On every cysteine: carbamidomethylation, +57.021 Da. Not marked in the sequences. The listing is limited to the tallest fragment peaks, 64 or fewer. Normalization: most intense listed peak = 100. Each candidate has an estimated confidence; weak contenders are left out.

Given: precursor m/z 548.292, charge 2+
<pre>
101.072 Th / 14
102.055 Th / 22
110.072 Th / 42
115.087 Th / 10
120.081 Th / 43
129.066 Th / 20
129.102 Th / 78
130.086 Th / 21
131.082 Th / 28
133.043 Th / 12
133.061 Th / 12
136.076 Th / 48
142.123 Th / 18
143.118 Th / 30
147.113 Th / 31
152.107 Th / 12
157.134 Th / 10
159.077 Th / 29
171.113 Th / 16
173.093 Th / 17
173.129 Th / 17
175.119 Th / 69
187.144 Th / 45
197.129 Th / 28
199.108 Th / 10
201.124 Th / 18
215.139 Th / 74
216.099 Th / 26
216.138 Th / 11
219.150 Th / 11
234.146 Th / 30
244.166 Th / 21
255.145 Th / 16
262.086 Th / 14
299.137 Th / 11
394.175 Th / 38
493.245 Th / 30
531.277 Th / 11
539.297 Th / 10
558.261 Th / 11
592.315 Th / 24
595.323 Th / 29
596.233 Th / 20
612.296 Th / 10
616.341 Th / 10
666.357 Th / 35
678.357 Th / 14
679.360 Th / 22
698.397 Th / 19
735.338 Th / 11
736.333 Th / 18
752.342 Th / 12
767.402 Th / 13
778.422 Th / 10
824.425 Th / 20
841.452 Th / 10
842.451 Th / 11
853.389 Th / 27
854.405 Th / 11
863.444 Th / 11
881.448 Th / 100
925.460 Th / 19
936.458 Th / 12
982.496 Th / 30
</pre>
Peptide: LTGGTASAYVR (prob. 99%)
Chemical formula: C47H78N14O16; Matched intensity: 36%; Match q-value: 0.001; Protein: Uncharacterized protein (DPMN_177718, A0A9D4EDT3)
Matched peaks:
<pre>
101.072 Th / 14 [?]
102.055 Th / 22 [?]
110.072 Th / 42 [?]
115.087 Th / 10 [?]
120.081 Th / 43 [?]
129.066 Th / 20 [?]
129.102 Th / 78 [?]
130.086 Th / 21 [?]
131.082 Th / 28 [?]
133.043 Th / 12 [?]
133.061 Th / 12 [?]
136.076 Th / 48 [imm(Y)]
142.123 Th / 18 [?]
143.118 Th / 30 [?]
147.113 Th / 31 [?]
152.107 Th / 12 [?]
157.134 Th / 10 [?]
159.077 Th / 29 [?]
171.113 Th / 16 [?]
173.093 Th / 17 [?]
173.129 Th / 17 [?]
175.119 Th / 69 [y1]
187.144 Th / 45 [a2]
197.129 Th / 28 [b2-H2O]
199.108 Th / 10 [?]
201.124 Th / 18 [?]
215.139 Th / 74 [b2]
216.099 Th / 26 [internal-TGG]
216.138 Th / 11 [?]
219.150 Th / 11 [?]
234.146 Th / 30 [?]
244.166 Th / 21 [a3]
255.145 Th / 16 [?]
262.086 Th / 14 [?]
299.137 Th / 11 [?]
394.175 Th / 38 [?]
493.245 Th / 30 [?]
531.277 Th / 11 [?]
539.297 Th / 10 [?]
558.261 Th / 11 [?]
592.315 Th / 24 [?]
595.323 Th / 29 [y5]
596.233 Th / 20 [?]
612.296 Th / 10 [?]
616.341 Th / 10 [?]
666.357 Th / 35 [y6]
678.357 Th / 14 [?]
679.360 Th / 22 [?]
698.397 Th / 19 [?]
735.338 Th / 11 [?]
736.333 Th / 18 [?]
752.342 Th / 12 [?]
767.402 Th / 13 [y7]
778.422 Th / 10 [?]
824.425 Th / 20 [y8]
841.452 Th / 10 [?]
842.451 Th / 11 [?]
853.389 Th / 27 [?]
854.405 Th / 11 [?]
863.444 Th / 11 [y9-H2O]
881.448 Th / 100 [y9]
925.460 Th / 19 [?]
936.458 Th / 12 [?]
982.496 Th / 30 [y10]
</pre>

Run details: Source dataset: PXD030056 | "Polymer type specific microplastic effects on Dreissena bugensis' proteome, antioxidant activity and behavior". Sample origin: Dreissena rostriformis bugensis. Conditions of this sample: material: digestive gland. Proteins were proteolysed with trypsin. Spectra from Q Exactive HF-X.